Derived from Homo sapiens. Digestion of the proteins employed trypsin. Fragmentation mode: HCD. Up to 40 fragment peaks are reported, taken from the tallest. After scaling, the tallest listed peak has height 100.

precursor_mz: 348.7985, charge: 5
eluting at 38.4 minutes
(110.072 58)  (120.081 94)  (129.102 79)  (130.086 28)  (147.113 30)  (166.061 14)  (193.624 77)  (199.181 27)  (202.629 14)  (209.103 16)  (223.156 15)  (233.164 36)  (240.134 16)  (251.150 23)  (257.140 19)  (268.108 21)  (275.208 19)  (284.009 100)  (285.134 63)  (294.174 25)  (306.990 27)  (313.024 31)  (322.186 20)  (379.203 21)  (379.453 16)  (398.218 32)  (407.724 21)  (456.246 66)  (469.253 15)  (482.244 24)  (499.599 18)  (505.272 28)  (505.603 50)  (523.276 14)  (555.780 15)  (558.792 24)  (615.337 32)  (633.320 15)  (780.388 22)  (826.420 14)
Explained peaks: 147.113 y1 +K, 275.208 y2 +K, 202.629 y3 2+ +E, 633.320 y5 +ND, 780.388 y6 +F, 523.276 y8 2+ +HK, 558.792 y9 2+ +A, 615.337 y10 2+ +L, 456.246 y11 3+ +H, 505.272 y12 3+ +F, 129.102 y1-H2O, 130.086 y1-NH3, 193.624 y3-H2O 2+, 199.181 a2, 209.103 int(AH), 223.156 int(HL-CO), 251.150 int(HL), 257.140 int(FH-CO), 285.134 int(FH), 322.186 int(HLA), 398.218 int(LFH), 469.253 int(FHLA), 110.072 immonium H, 120.081 immonium F, 505.603 y12 3+ iso1
Leading candidate: LLFHLAHKFNDEKK, 99%
Modified residues: none
Molecular formula: C82H126N22O20
Precursor error: +2.4 ppm
Explained intensity: 69%
Bond coverage: 10 of 13
Source protein: Intraflagellar transport protein 56 (IFT56, A0AVF1)
Residues: 126-139
Observed mass: 1738.956 Da
Residues the ladder does not order: H7-K8, N10-D11